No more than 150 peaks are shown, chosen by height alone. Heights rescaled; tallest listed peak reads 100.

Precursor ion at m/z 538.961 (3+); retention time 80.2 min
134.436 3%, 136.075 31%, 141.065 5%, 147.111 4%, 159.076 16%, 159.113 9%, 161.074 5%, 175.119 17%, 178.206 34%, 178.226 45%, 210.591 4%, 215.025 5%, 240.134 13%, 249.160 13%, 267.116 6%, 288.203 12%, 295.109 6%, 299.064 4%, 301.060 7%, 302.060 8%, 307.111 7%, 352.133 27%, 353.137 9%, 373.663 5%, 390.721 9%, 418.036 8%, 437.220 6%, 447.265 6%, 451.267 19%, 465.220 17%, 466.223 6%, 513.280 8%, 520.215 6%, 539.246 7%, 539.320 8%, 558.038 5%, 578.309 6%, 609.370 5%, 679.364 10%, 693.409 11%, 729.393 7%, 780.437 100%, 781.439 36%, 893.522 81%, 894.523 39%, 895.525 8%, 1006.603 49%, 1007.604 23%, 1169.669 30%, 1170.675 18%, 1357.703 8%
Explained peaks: 175.119 y1; 288.203 y2; 451.267 y3; 693.409 y4; 780.437 y5; 390.721 y5(2+); 893.522 y6; 447.265 y6(2+); 1006.603 y7; 1169.669 y8; 679.364 y10(2+); 159.076 b2; 141.065 b2-H2O; 240.134 b3-H2O; 267.116 int. MY-CO; 295.109 int. MY; 352.133 int. GMY; 136.075 Imm-Y; 353.137 int. GMY+i; 781.439 y5+i; 894.523 y6+i; 895.525 y6+2i; 1007.604 y7+i; 1170.675 y8+i
Interpretation: ASVGMYLISK[GG]YIR
ID confidence: secure, 99%
Other candidates: none
Monoisotopic mass: 1613.8599 Da
Matched intensity: 70%
Bonds covered: 10 of 12
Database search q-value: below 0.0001
Taxon: Homo sapiens
Neutral mass: 1613.861 Da

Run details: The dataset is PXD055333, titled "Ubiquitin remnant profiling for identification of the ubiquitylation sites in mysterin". Sample species: Homo sapiens. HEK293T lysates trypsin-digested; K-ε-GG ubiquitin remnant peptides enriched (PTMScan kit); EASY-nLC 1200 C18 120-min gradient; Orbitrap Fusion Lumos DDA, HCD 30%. Conditions of this sample: strain: HEK293T; material: cells; genotype: mysterin wild type overexpression; extract: K-ε-GG ubiquitin remnant peptide enrichment. The protease used was trypsin. Instrument: Orbitrap Fusion Lumos (fragmentation by HCD).